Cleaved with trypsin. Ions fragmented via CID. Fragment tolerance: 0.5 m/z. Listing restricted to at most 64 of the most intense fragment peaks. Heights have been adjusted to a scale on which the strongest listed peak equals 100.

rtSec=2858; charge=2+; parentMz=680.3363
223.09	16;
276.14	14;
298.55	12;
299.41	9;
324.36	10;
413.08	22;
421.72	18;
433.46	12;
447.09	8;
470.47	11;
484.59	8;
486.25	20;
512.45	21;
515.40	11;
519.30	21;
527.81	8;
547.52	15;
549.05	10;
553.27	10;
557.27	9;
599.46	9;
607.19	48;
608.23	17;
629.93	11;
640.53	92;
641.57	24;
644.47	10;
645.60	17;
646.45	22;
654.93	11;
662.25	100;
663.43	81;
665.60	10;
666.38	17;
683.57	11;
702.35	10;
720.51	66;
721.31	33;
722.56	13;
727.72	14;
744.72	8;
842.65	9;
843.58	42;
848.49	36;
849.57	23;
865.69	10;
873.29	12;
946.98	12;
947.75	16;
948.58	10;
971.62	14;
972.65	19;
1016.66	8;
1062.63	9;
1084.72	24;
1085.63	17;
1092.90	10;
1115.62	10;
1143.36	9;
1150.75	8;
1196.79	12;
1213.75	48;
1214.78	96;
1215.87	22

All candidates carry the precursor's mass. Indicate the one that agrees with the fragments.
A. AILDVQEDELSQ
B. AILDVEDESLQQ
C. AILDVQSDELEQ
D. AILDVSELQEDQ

The peptide is AILDVQSDELEQ (C). Matched b and y ions by option: 9 for A, 10 for B, 14 for C and 9 for D.

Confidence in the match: 0.99
Annotation:
mz,ion
276.14,y2+
484.59,a5+
512.45,b5+
640.53,b6+
641.57,b6+ isotope
720.51,y6+
721.31,y6+ isotope
842.65,b8+
848.49,y7+
849.57,y7+ isotope
971.62,b9+
1062.63,y9+
1084.72,b10+
1085.63,b10+ isotope
1196.79,b11-NH3+
1213.75,b11+